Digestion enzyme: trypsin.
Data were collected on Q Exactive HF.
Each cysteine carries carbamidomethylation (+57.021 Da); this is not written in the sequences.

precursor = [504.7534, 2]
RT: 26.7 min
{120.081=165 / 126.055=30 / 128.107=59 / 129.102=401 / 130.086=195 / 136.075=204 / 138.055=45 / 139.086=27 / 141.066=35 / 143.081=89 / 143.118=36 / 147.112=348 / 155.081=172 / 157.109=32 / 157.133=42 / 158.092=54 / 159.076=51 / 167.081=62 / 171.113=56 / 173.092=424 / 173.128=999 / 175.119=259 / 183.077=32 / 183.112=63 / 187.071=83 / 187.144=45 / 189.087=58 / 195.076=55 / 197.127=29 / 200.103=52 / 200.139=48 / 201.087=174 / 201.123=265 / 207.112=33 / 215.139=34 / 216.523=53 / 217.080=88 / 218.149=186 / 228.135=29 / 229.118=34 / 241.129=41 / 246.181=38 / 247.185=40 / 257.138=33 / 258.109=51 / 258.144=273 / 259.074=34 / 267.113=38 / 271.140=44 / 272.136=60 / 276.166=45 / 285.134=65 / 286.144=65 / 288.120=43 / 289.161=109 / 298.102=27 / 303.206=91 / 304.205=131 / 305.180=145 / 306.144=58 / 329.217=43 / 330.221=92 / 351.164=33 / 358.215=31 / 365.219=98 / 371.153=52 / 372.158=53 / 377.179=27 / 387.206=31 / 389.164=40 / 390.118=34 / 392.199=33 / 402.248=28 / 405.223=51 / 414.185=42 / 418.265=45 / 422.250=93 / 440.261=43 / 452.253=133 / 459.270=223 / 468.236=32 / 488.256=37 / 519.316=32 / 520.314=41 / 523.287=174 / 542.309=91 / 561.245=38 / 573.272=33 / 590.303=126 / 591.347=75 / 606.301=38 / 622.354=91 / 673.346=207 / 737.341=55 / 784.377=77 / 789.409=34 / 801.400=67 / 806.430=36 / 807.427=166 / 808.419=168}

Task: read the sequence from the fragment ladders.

The precursor is at m/z 504.7534, its charge is 2+, and its neutral mass is 1007.492 Da.

For the y series, read from the C-terminus and start from water plus a proton (19.018):
y1 147.112: +128.094 = K
y2 218.149: +71.037 = A
y3 365.219: +147.070 = F
y4 452.253: +87.034 = S
y5 523.287: +71.034 = A
y6 622.354: +99.067 = V
y(n) 808.419: +186.065 = a gap (could be W, or A + D, or E + G, in either order)
MH+ exceeds the last y ion by 200.08, corresponding to a gap (could be A + E, in either order)

Starting from a proton (1.007), the b series reads from the N-terminus:
b2 201.087: +200.080 = a gap (could be A + E, in either order)
b3 258.109: +57.022 = G

Across the two ladders, b 258.109 to the complement of y 622.354: 129.04 = E

Putting the steps together: {200.080}GEVASFAK. This is not a full sequence.

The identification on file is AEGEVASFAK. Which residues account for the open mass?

200.080 Da is AE, whose residues add up to 200.080.
The whole peptide comes to 1007.492 Da, against 1007.492 measured.

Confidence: 99%
Ions assigned: immonium F 120.081, y1-H2O 129.102, y1-NH3 130.086, y1 147.112, a2 173.092, b2-H2O 183.077, y2-H2O 200.139, b2 201.087, y2-NH3 201.123, y2 218.149, b3 258.109, int(VAS) 258.144, int(ASF) 306.144, y3 365.219, int(ASFA) 377.179, y4 452.253, y5 523.287, y6 622.354, y8 808.419
Probable second peptide in the scan: AAQM[+15.9949]MGINR (2+, m/z 504.24): b2 143.081, y1 175.119, b3 271.140, y2 289.161, y3 402.248, y4 459.270, y5 590.303, y6 737.341